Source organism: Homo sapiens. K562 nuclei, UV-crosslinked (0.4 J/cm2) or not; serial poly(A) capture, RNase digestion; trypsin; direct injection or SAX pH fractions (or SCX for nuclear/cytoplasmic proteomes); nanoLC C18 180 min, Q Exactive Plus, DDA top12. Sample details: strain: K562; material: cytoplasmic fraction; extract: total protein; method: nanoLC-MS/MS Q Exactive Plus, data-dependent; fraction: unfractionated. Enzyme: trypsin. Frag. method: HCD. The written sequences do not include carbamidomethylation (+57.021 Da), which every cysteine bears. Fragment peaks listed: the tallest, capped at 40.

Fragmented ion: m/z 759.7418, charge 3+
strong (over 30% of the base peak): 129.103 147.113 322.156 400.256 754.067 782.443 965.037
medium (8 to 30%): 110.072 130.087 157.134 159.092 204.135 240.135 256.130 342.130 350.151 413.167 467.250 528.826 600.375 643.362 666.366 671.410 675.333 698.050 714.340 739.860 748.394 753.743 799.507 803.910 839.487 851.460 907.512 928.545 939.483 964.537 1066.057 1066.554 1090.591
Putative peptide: WYNHIKSYEKEKASLPGVK (prob. 0.99)
Monoisotopic mass: 2276.1954 Da | Bond coverage: 10 of 18 | Protein match: Elongation factor 1-beta (EEF1B2, P24534) | Location: 55-73 | Order not fixed by the main ion series: W1-Y2, H4-I5, K6-E9, S14-L15, P16-V18
Fragment ions: 110.072: imm(H); 129.103: y1-H2O; 130.087: y1-NH3; 147.113: y1; 159.092: imm(W); 322.156: a2; 350.151: b2; 400.256: y4; 528.826: y10(2+); 600.375: y6; 643.362: y17(3+); 666.366: y12-NH3(2+); 671.410: y7; 675.333: b10(2+); 714.340: b5; 739.860: b11(2+); 753.743: prec-H2O(3+); 754.067: prec-NH3(3+); 782.443: y14(2+); 799.507: y8; 803.910: b12(2+); 907.512: y16(2+); 928.545: y9; 939.483: b15(2+); 964.537: y17(2+); 965.037: y17(2+) isotope; 1066.057: b18(2+); 1066.554: b18(2+) isotope